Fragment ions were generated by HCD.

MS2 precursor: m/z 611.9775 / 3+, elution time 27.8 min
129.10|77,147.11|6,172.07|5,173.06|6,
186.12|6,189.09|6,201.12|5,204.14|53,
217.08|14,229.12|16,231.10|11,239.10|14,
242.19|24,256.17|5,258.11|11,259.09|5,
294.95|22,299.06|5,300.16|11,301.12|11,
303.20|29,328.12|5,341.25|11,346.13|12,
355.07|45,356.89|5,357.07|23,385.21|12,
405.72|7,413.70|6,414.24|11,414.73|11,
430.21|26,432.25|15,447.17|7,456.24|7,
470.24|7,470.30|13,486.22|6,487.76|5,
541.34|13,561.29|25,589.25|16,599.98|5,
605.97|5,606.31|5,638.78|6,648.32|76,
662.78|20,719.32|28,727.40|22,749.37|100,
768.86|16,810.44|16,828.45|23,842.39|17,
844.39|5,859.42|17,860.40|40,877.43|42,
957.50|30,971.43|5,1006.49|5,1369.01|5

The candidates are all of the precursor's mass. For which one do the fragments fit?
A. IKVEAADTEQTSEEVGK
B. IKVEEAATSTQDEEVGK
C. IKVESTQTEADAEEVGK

A: IKVEAADTEQTSEEVGK.

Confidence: very strong
Peaks accounted for:
* 129.10 = y1-18
* 147.11 = y1
* 186.12 = y2-18
* 189.09 = internal TS
* 201.12 = internal VE-28
* 204.14 = y2
* 217.08 = internal DT
* 229.12 = internal VE
* 231.10 = internal TE
* 242.19 = b2
* 258.11 = internal EQ
* 259.09 = internal EE
* 300.16 = internal VEA
* 303.20 = y3
* 328.12 = internal DTE-18
* 341.25 = b3
* 346.13 = internal DTE
* 405.72 = b8-18^2
* 414.24 = y4-18
* 414.73 = b8^2
* 430.21 = y8-18^2
* 432.25 = y4
* 447.17 = internal TSEE
* 470.24 = b9-18^2
* 470.30 = b4
* 541.34 = b5
* 561.29 = y5
* 605.97 = p-18^3
* 638.78 = y12-17^2
* 648.32 = y6
* 727.40 = b7
* 749.37 = y7
* 810.44 = b8-18
* 828.45 = b8
* 859.42 = y8-18
* 860.40 = y8-17
* 877.43 = y8
* 957.50 = b9